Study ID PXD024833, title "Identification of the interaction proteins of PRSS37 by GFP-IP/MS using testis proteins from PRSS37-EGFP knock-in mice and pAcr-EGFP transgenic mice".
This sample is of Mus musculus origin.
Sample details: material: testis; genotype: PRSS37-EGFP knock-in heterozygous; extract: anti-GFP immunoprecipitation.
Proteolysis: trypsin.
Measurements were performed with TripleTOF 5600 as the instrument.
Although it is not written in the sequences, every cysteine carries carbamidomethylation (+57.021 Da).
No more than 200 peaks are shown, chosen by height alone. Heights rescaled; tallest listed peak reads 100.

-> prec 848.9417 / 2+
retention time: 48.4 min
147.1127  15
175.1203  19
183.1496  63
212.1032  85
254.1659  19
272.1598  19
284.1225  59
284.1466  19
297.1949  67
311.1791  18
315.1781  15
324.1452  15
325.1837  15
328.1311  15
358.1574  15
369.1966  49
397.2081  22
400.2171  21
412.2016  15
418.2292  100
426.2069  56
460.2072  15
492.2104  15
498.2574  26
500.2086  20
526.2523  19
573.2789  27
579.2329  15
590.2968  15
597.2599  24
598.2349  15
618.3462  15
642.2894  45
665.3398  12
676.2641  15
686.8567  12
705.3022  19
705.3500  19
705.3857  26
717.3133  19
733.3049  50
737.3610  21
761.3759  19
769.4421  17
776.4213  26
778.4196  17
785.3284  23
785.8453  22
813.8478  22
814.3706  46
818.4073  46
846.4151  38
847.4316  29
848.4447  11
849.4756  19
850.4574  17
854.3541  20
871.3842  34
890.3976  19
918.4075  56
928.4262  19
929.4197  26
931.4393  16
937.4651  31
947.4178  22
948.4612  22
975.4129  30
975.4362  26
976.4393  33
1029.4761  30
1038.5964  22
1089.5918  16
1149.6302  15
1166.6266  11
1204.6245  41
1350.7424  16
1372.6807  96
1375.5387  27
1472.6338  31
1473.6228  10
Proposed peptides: {"GGPIPADLEAASSLPSSK": 0.99}
Modifications: none; Precursor error: +0.5 ppm; Intensity explained: 30%; Source protein: Mitotic spindle assembly checkpoint protein MAD1 (Mad1l1, Q9WTX8); Location: 581-598; Species: Mus musculus; Observed mass: 1695.869 Da; Residues the ladder does not order: G1-P3, P5-A6, L8-A10, S13-L14, P15-S17
Fragment matches: [(147.1127, "y1"), (212.1032, "b3"), (284.1225, "internal PAD"), (297.1949, "a4"), (325.1837, "b4"), (397.2081, "internal IPAD"), (400.2171, "y4-H2O"), (418.2292, "y4"), (526.2523, "internal PADLE"), (590.2968, "b7-H2O"), (618.3462, "y6"), (686.8567, "y14²⁺"), (705.3857, "y7"), (776.4213, "y8"), (1089.5918, "y11"), (1204.6245, "y12"), (1372.6807, "y14")]